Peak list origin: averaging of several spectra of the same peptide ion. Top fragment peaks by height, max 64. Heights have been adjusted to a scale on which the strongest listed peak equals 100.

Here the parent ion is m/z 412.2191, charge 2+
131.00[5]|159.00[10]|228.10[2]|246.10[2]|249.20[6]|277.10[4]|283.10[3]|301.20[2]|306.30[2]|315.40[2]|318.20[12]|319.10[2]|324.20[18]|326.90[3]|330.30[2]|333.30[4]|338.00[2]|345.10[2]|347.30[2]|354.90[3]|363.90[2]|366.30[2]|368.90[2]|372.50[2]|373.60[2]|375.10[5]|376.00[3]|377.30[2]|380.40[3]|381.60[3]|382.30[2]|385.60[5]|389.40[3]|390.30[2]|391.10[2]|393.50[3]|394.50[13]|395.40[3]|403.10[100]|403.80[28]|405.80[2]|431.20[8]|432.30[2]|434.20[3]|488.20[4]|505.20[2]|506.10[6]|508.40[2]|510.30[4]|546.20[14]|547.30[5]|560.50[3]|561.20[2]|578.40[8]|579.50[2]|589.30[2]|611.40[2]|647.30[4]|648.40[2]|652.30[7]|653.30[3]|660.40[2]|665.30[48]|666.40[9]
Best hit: SASFLGNK
Reliability: 0.99
Modifications: none
Molecular formula: C36H58N10O12
Theoretical neutral mass: 822.4236 Da
Backbone bonds with an ion: 4 of 7
Protein: Putative coatomer subunit alpha (SPBPJ4664.04, Q96WV5)
Protein positions: 1107-1114
Organism: Schizosaccharomyces pombe
Order taken from the database: S1-A2, G6-K8
Peaks accounted for:
131.00[5] = a(2)|159.00[10] = b(2)|228.10[2] = ?|246.10[2] = b(3)|249.20[6] = ?|277.10[4] = ?|283.10[3] = ?|301.20[2] = ?|306.30[2] = ?|315.40[2] = ?|318.20[12] = y(3)|319.10[2] = ?|324.20[18] = y(6)-H2O++|326.90[3] = ?|330.30[2] = ?|333.30[4] = ?|338.00[2] = ?|345.10[2] = ?|347.30[2] = ?|354.90[3] = ?|363.90[2] = ?|366.30[2] = ?|368.90[2] = ?|372.50[2] = ?|373.60[2] = ?|375.10[5] = b(4)-H2O|376.00[3] = ?|377.30[2] = ?|380.40[3] = ?|381.60[3] = ?|382.30[2] = ?|385.60[5] = ?|389.40[3] = ?|390.30[2] = ?|391.10[2] = ?|393.50[3] = ?|394.50[13] = ?|395.40[3] = ?|403.10[100] = prec-H2O++|403.80[28] = ?|405.80[2] = ?|431.20[8] = y(4)|432.30[2] = y(4) iso1|434.20[3] = ?|488.20[4] = b(5)-H2O|505.20[2] = ?|506.10[6] = ?|508.40[2] = ?|510.30[4] = ?|546.20[14] = b(6)-NH3|547.30[5] = b(6)-NH3 iso1|560.50[3] = ?|561.20[2] = ?|578.40[8] = ?|579.50[2] = ?|589.30[2] = ?|611.40[2] = ?|647.30[4] = y(6)-H2O|648.40[2] = y(6)-H2O iso1|652.30[7] = ?|653.30[3] = ?|660.40[2] = ?|665.30[48] = y(6)|666.40[9] = y(6) iso1

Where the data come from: The material is from Schizosaccharomyces pombe. Fragmentation = CID. The fragment scans are low resolution (about ±0.5 m/z).